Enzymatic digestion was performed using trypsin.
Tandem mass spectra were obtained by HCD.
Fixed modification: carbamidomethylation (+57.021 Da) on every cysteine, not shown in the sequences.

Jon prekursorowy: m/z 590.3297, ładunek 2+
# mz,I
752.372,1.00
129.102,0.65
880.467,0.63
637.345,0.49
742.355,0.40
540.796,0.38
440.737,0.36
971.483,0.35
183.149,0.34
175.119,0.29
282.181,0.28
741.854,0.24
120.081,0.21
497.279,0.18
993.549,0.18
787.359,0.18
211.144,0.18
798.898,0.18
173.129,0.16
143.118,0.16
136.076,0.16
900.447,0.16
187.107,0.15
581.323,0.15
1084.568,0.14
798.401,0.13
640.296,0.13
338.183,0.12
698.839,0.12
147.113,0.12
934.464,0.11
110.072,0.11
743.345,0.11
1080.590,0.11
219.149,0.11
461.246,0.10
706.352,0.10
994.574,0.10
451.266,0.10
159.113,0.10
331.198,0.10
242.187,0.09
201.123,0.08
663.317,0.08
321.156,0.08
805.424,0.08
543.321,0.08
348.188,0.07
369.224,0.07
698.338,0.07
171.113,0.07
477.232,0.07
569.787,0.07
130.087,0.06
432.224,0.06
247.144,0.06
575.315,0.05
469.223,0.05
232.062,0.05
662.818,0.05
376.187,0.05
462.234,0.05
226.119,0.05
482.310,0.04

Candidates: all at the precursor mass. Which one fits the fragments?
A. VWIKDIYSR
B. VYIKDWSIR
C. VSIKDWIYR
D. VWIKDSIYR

C
Match counts for b and y ions: 3 for A, 4 for B, 12 for C and 5 for D.

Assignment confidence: firm
Fragment assignments: 136.076 Imm-Y | 159.113 a2 | 173.129 internal SI-CO | 175.119 y1 | 187.107 b2 | 201.123 internal SI | 242.187 internal IK | 282.181 b3-H2O | 321.156 y2-NH3 | 338.183 y2 | 432.224 y6-NH3++ | 440.737 y6++ | 451.266 y3 | 497.279 y7++ | 540.796 y8++ | 581.323 parent-H2O++ | 637.345 y4 | 752.372 y5 | 880.467 y6 | 993.549 y7 | 1080.590 y8